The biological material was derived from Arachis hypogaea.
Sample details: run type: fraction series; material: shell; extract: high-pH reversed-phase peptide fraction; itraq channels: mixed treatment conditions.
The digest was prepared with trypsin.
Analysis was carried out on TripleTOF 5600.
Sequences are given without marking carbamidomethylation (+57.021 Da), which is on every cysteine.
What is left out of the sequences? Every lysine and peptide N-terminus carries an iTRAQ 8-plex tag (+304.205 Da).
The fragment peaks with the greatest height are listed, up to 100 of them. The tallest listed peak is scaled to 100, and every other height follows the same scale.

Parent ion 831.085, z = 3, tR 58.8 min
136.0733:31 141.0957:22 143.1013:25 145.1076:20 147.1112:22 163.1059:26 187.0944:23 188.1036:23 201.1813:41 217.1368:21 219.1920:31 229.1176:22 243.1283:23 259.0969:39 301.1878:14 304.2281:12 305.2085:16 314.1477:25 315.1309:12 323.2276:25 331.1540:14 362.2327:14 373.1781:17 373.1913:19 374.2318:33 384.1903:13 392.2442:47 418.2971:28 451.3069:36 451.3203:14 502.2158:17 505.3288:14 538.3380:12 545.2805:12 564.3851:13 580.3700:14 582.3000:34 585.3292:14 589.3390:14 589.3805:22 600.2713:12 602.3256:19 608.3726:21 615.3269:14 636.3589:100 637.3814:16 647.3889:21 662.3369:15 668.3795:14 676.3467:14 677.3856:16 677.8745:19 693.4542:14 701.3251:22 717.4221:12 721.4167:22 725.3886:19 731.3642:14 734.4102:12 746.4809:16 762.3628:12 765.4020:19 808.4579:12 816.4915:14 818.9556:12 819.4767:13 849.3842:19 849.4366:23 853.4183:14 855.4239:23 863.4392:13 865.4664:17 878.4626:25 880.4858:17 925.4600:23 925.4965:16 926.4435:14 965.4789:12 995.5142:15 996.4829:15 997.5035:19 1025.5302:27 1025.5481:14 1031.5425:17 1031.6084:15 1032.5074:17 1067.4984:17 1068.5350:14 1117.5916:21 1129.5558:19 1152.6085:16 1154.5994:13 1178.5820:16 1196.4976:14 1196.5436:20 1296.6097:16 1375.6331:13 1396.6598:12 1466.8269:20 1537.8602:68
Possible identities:
#1 SPFPFSQTVEAFSFLETN(-nh3)R: favoured, 70%
Fragment ions:
ion	m/z
y3^2+	187.0944
tag ion	305.2085
y3	373.1781
b1	392.2442
y4	502.2158
a3	608.3726
b3	636.3589
y6	762.3628
y7	849.3842
b5	880.4858
y8	996.4829
y9	1067.4984
b8-H2O	1178.5820
y10	1196.5436
y12	1396.6598